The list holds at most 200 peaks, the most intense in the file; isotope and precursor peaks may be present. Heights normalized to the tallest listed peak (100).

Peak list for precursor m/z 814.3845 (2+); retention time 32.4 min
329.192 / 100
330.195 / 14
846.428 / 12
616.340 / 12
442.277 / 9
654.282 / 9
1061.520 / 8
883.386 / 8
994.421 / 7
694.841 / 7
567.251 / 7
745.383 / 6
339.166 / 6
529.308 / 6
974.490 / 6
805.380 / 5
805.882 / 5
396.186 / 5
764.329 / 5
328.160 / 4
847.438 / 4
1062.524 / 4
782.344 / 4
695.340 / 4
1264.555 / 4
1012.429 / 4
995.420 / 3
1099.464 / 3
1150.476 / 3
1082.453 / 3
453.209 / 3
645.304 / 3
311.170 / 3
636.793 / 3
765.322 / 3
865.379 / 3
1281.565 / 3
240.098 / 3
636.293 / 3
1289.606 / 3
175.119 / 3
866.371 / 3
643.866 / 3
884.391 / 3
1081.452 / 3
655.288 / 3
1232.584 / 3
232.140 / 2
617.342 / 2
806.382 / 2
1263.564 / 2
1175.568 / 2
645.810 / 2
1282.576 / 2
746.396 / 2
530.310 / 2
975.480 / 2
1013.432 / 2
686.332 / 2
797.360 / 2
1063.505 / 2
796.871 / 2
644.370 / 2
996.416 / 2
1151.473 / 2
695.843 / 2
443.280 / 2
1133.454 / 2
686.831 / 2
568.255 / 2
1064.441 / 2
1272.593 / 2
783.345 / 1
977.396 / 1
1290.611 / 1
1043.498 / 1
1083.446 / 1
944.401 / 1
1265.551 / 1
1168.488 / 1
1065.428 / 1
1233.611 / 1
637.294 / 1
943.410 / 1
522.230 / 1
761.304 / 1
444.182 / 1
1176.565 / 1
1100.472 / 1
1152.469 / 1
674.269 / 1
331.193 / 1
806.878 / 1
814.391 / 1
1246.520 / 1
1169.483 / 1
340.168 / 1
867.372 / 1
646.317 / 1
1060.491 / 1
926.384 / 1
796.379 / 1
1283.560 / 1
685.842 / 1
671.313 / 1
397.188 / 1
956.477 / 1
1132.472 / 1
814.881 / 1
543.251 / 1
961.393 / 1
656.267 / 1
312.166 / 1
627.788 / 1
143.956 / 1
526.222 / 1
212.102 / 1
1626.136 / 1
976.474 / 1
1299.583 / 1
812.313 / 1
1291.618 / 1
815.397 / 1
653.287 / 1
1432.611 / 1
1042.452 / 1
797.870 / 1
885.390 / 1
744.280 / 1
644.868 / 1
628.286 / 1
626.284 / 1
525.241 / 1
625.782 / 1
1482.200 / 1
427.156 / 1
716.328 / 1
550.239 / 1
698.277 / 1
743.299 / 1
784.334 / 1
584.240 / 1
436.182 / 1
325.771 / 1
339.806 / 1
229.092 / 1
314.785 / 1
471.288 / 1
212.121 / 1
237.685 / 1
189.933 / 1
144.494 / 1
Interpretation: (-17.03)-QQVGGNSQTESSLPGR
Conf.: firm
Theoretical neutral mass: 1626.7598 Da
Protein: C-Jun-amino-terminal kinase-interacting protein 3 (MAPK8IP3, Q9UPT6)
Organism: Homo sapiens
Order not shown by the fragments: Q1-Q2
Fragment annotation: y(1) +R = 175.119, y(2) +G = 232.140, y(3) +P = 329.192, y(4) +L = 442.277, y(5) +S = 529.308, y(6) +S = 616.340, y(7) +E = 745.383, y(8) +T = 846.428, y(9) +Q = 974.490, y(10) +S = 1061.520, y(11) +N = 1175.568, y(12) +G = 1232.584, y(13) +G = 1289.606, y(13)(2+) = 645.304, y(14)(2+) +V = 694.841, b(2) +(-17.03)-QQ = 240.098, b(3) +V = 339.166, b(4) +G = 396.186, b(5) +G = 453.209, b(6) +N = 567.251, b(7) +S = 654.282, b(8) +Q = 782.344, b(9) +T = 883.386, b(10) +E = 1012.429, b(11) +S = 1099.464, b(13) +SL = 1299.583, y(3)-17 = 312.166, y(9)-18 = 956.477, y(13)-17(2+) = 636.793, y(14)-18(2+) = 685.842, y(14)-17(2+) = 686.332, b(5)-17 = 436.182, b(8)-18 = 764.329, b(8)-17 = 765.322, b(9)-18 = 865.379, b(10)-18 = 994.421, b(11)-18 = 1081.452, b(12)-18 = 1168.488, b(13)-18 = 1281.565, a(2) = 212.102, a(3) = 311.170, a(7) = 626.284, parent-18(2+) = 805.380, internal GGN = 229.092, internal VGGN = 328.160, y(3) M+1 = 330.195, b(3) M+1 = 340.168, b(4) M+1 = 397.188, y(4) M+1 = 443.280, y(5) M+1 = 530.310, b(6) M+1 = 568.255, y(6) M+1 = 617.342, y(13)-17(2+) M+1 = 637.294, y(13)(2+) M+1 = 645.810, y(13)(2+) M+2 = 646.317, b(7) M+1 = 655.288, y(14)-17(2+) M+1 = 686.831, y(14)(2+) M+1 = 695.340, y(14)(2+) M+2 = 695.843, b(8) M+1 = 783.345, parent-18(2+) M+1 = 805.882, parent-18(2+) M+2 = 806.382, parent-18(2+) M+3 = 806.878, y(8) M+1 = 847.438, b(9) M+1 = 884.391, b(9) M+2 = 885.390, b(10)-18 M+1 = 995.420, b(10)-18 M+2 = 996.416, b(10) M+1 = 1013.432, y(10) M+1 = 1062.524, b(11)-18 M+1 = 1082.453, b(11) M+1 = 1100.472, b(12)-18 M+1 = 1169.483, y(11) M+1 = 1176.565, b(13)-18 M+1 = 1282.576, y(13) M+1 = 1290.611, y(13) M+2 = 1291.618

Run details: Sample source (organism): Homo sapiens. Peptide fragmentation: HCD.